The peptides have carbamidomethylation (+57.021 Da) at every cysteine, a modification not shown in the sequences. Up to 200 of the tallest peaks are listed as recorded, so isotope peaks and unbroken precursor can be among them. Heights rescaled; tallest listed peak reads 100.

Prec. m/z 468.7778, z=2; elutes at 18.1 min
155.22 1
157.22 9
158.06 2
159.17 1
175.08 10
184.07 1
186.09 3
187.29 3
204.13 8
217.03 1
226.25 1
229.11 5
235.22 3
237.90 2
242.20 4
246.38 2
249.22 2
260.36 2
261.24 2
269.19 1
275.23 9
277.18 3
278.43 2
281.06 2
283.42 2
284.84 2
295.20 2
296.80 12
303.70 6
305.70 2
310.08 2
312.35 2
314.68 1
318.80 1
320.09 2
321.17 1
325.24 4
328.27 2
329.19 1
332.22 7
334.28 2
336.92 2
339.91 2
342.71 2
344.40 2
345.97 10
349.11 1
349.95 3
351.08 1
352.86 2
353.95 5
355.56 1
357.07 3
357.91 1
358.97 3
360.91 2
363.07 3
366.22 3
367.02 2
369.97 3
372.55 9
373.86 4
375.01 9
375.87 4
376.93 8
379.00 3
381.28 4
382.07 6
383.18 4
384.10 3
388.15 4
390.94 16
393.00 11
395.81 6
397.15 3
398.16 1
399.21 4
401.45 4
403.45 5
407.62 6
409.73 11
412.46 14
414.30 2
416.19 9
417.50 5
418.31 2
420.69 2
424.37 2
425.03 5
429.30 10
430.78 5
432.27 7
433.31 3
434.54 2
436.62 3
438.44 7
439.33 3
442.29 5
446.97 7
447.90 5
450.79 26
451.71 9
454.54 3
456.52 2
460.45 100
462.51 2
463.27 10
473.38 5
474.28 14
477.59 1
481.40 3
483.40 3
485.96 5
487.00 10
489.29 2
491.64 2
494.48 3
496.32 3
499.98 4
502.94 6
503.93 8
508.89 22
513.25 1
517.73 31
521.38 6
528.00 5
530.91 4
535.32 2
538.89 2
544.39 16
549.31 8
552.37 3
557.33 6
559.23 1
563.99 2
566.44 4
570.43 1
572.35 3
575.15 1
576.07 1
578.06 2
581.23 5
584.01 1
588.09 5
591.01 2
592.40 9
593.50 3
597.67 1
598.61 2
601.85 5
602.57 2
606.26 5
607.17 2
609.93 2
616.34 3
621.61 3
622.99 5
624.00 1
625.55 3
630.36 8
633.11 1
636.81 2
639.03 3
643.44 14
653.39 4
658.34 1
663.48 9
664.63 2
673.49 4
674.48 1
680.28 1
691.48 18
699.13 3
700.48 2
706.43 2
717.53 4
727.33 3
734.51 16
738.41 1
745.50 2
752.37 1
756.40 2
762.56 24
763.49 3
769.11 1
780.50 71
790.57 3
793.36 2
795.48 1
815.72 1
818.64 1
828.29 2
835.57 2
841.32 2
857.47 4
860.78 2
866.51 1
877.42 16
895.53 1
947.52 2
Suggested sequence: RHVAGAVAR
Confidence: confident
Could also be: nothing close
Mods: none; Precursor error: -0.3 ppm; Matched intensity: 24%; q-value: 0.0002
Assignments: 780.50 [y8]; 762.56 [b8]; 691.48 [b7]; 390.94 [y8 2+]; 734.51 [a8]; 544.39 [y6]; 643.44 [y7]; 296.80 [b6 2+]; 175.08 [y1]; 663.48 [a7]; 592.40 [b6]; 416.19 [y4]; 157.22 [y1-H2O]; 521.38 [b5]; 473.38 [y5]; 277.18 [b2-NH3]; 593.50 [b6 13C]

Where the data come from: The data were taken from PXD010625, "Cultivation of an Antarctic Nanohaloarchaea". Sample details: run type: fraction series; organism: Candidatus Nanohaloarchaeum antarcticus with Halorubrum lacusprofundi (enrichment co-culture); material: cells (whole cell protein extract); extract: SDS-PAGE gel slice, in-gel trypsin digest; fraction: gel slice 95-175 kDa. The protease used was trypsin. The instrument in this experiment was Orbitrap Fusion Lumos. Fragment masses are of low resolution, good to about 0.5 m/z.